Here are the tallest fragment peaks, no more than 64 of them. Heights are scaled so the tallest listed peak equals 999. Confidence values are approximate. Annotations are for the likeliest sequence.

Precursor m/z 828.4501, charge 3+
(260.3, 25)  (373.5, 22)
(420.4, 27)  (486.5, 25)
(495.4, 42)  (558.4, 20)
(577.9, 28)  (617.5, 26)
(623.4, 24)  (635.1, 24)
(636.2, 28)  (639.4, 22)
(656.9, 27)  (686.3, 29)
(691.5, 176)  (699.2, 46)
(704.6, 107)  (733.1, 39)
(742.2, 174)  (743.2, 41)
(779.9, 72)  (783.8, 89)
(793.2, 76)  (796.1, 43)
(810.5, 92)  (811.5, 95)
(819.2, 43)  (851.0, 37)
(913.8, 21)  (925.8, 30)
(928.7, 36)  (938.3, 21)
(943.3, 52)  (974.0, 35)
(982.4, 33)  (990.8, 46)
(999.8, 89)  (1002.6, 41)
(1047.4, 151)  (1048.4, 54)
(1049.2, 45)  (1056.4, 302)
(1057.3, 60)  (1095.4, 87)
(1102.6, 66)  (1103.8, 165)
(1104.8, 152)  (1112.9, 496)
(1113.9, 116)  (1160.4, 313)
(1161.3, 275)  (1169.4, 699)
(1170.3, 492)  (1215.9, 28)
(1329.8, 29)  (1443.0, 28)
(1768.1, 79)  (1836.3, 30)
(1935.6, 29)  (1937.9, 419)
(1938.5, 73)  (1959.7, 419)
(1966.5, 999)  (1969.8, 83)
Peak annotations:
ion	m/z
y2 +LQ	260.3
y3 +L	373.5
y4 +I	486.5
y10	1102.6
y11 +L	1215.9
y12 +N	1329.8
y13 +L	1443.0
b5	558.4
b6 +K	686.3
b10^2+	577.9
b11^2+ +N	635.1
b12^2+ +L	691.5
b13^2+ +T	742.2
b18^2+	999.8
b19^2+ +I	1056.4
b20^2+ +L	1112.9
b21^2+ +L	1169.4
b13-H2O^2+	733.1
b19-H2O^2+	1047.4
b20-H2O^2+	1103.8
b21-H2O^2+	1160.4
b14-H2O^2+ or b14-NH3^2+	783.8
Call: TIDDLKNQILNLTTDNANILLQ
ID confidence: 99%
Mods: none; Backbone bonds with an ion: 11 of 21; Species: Homo sapiens; Measured neutral mass: 2482.328 Da; Cleavage: one end was not made by the enzyme; Order not shown by the fragments: T1-L5, N7-I9, T14-N18

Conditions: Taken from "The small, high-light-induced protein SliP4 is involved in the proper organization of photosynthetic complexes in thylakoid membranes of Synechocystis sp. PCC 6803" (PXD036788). The biological source of the sample is Synechocystis sp. PCC 6803. Anti-FLAG pull-down of SliP4:3xFLAG from solubilised membranes, clear-native/SDS-PAGE, Coomassie-stained bands/spots excised, in-gel trypsin digestion; LTQ Orbitrap Velos with CID ion-trap MS/MS. Enzymatic digestion was performed using trypsin. Tandem mass spectra were obtained on LTQ Orbitrap Velos. Low-resolution MS/MS; allow 0.5 m/z on fragment masses.